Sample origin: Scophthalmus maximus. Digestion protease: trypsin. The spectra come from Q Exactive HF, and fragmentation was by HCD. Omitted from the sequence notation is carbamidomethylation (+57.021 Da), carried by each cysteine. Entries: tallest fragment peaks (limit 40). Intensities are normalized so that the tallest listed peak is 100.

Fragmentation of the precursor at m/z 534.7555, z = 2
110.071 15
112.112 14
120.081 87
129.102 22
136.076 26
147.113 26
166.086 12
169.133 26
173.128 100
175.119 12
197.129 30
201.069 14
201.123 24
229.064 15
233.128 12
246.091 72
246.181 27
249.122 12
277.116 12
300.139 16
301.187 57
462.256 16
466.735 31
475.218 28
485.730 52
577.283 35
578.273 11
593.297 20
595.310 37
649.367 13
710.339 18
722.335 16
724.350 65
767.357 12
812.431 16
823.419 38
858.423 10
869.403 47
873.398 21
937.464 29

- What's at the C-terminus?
  K, that is, lysine.

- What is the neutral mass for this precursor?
  It comes to 1067.496 Da, via (m/z − 1.00728) × 2.

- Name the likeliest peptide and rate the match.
    MNVFDTDVK	secure

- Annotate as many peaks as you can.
  m/z 120.081: F immonium
m/z 129.102: y1-H2O+
m/z 147.113: y1+
m/z 229.064: b2-NH3+
m/z 246.091: b2+
m/z 246.181: y2+
m/z 462.256: y4+
m/z 577.283: y5+
m/z 724.350: y6+
m/z 823.419: y7+
m/z 937.464: y8+